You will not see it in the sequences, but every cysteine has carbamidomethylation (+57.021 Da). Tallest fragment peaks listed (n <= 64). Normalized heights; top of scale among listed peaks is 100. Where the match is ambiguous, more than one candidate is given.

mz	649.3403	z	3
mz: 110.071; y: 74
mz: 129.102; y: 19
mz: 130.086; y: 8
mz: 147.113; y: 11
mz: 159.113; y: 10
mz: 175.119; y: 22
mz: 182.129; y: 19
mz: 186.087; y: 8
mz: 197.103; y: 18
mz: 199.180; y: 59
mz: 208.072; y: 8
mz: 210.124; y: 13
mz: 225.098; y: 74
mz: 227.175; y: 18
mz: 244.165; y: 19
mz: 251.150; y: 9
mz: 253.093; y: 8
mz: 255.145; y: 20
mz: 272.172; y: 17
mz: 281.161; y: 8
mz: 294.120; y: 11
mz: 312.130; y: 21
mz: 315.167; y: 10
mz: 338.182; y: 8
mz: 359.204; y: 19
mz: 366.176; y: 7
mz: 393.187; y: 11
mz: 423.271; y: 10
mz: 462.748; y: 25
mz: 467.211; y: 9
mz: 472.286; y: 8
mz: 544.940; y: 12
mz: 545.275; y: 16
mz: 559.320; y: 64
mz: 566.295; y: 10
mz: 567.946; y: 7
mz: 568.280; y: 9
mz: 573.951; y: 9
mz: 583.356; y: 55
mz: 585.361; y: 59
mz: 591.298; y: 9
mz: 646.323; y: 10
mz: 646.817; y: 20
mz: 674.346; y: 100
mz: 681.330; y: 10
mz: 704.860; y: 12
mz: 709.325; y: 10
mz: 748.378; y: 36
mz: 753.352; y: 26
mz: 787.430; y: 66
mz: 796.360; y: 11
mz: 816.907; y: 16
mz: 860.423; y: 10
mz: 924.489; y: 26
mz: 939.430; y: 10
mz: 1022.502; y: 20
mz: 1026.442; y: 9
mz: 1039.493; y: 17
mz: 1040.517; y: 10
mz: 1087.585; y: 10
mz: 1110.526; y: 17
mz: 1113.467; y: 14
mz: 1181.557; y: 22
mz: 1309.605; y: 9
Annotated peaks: 175.119 y1; 272.172 y2; 359.204 y3; 472.286 y4; 559.320 y5; 674.346 y6; 787.430 y7; 924.489 y8; 462.748 y8 2+; 591.298 y11 2+; 704.860 y13 2+; 748.378 y14 2+; 816.907 y15 2+; 544.940 y15 3+; 860.423 y16 2+; 573.951 y16 3+; 227.175 b2; 255.145 y2-NH3; 646.323 y12-H2O 2+; 646.817 y12-NH3 2+; 199.180 a2; 197.103 internal-SH-CO; 225.098 internal-SH; 251.150 internal-HL; 253.093 internal-DH; 294.120 internal-SHS-H2O; 312.130 internal-SHS; 315.167 internal-SVQ; 338.182 internal-LSH; 366.176 internal-DHL; 110.071 H immonium; 545.275 y15 3+ isotope
Best hit: LLSHSVQAADHLDSISPR
P(correct): 99%
Other candidates: none found
Modifications: none; Calculated mass: 1945.0017 Da; Mass error: -1.4 ppm; Backbone bonds with an ion: 13 of 17; Protein match: Uncharacterized protein FLJ45252 (Q6ZSR9); Location: 231-248; Taxon: Homo sapiens; Precursor neutral mass: 1944.999 Da; Order not fixed by the main ion series: V6-Q7, A8-D10

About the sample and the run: Biological source: Homo sapiens. The sample: clinical group: histologically normal; time: adult; material: CD8+ T cells; extract: basic reversed-phase peptide fractionation; method: basic reversed-phase fractionation, LTQ Orbitrap Elite; fraction: 18. The data were collected using HCD fragmentation.